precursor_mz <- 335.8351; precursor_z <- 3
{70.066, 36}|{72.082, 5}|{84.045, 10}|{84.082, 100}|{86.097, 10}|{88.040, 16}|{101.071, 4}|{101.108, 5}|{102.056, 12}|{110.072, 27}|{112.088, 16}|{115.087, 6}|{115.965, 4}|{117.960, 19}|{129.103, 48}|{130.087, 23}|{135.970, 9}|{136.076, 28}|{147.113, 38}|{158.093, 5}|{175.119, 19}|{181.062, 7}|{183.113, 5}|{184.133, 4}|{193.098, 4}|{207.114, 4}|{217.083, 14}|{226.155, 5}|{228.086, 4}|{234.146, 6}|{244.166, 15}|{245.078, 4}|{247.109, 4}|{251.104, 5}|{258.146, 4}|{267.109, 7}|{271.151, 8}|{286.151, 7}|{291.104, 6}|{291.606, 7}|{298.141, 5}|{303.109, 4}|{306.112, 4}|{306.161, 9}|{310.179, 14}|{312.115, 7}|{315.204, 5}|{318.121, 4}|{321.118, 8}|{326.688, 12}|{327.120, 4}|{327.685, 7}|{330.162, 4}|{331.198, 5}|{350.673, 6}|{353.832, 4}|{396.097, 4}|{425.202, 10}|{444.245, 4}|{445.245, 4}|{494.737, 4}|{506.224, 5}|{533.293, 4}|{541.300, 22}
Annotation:
175.119,y1
306.161,y2
425.202,y6++
286.151,b4++
350.673,b5++
158.093,y1-NH3
330.162,precursor-NH3+++
84.045,immonium E-H2O
102.056,immonium E
112.088,immonium R-NH3
Candidates:
1) RREEEMR 0.80
2) EREREMR 0.10
Observed mass: 1004.483 Da

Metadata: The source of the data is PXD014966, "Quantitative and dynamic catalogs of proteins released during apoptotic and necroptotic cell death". Sample from Homo sapiens. Experimental condition: treatment: vehicle (DMSO); time: 7 h; method: label-free. Digestion: trypsin. Ions fragmented via HCD.